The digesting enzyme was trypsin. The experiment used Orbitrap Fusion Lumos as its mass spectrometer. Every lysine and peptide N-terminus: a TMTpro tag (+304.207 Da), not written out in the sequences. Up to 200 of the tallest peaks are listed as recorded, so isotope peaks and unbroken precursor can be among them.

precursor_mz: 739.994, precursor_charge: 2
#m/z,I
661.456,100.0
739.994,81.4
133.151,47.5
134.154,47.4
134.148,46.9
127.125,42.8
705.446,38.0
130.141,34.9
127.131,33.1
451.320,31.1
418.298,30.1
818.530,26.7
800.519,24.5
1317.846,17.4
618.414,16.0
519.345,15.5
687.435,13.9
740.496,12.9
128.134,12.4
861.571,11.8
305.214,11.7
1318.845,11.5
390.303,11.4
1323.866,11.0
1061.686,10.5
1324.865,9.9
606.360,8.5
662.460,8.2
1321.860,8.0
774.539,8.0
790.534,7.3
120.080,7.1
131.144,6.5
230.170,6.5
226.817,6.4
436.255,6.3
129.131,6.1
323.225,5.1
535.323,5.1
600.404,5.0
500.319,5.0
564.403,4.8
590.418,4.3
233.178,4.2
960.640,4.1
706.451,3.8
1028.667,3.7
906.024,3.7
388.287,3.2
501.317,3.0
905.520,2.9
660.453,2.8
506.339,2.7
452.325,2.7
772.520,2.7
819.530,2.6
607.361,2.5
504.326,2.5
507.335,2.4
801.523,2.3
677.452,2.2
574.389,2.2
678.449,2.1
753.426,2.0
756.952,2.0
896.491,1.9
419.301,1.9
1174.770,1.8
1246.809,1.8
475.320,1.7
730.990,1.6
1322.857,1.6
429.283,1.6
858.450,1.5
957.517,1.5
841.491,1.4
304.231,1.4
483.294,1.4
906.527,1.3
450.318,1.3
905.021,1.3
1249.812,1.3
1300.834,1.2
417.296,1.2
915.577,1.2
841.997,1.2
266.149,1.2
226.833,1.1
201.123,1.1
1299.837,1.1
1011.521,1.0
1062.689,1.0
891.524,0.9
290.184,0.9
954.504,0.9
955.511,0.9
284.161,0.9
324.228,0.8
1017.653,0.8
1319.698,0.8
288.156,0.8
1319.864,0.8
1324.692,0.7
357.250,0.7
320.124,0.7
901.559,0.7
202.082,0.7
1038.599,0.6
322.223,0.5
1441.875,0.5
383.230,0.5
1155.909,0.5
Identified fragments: y1 (451.320), y2 (564.403), y3 (661.456), y4 (774.539), y5 (861.571), y6 (960.640), y7 (1061.686), b1 (418.298), b2 (519.345), b3 (618.414), b4 (705.446), b5 (818.530), b6 (915.577), b7 (1028.667), b3-H2O (600.404), b4-H2O (687.435), b5-H2O (800.519), a1 (390.303), a3 (590.418), a4 (677.452), a5 (790.534), parent-H2O^2 (730.990), parent^2 (739.994), TV internal (201.123), TVS internal (288.156), IPL internal (324.228), tag ion (305.214), tag reporter (127.125), tag reporter (127.131), tag reporter (128.134), tag reporter (129.131), tag reporter (130.141), tag reporter (131.144), tag reporter (133.151), tag reporter (134.148), tag reporter (134.154), b1+i (419.301), y1+i (452.325), y3+i (662.460), b4+i (706.451), parent^2+i (740.496), b5-H2O+i (801.523), b5+i (819.530), y7+i (1062.689)
Likeliest peptide: ITVSIPLK (99%)
PTMs: only the fixed ones
Formula: C57[13C]14H125N11[15N]4O17
Calculated mass: 1477.9729 Da
Intensity explained: 80%
Cleavages seen: 7 of 7
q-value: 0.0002
Measured neutral mass: 1477.973 Da
Residues the ladder does not order: none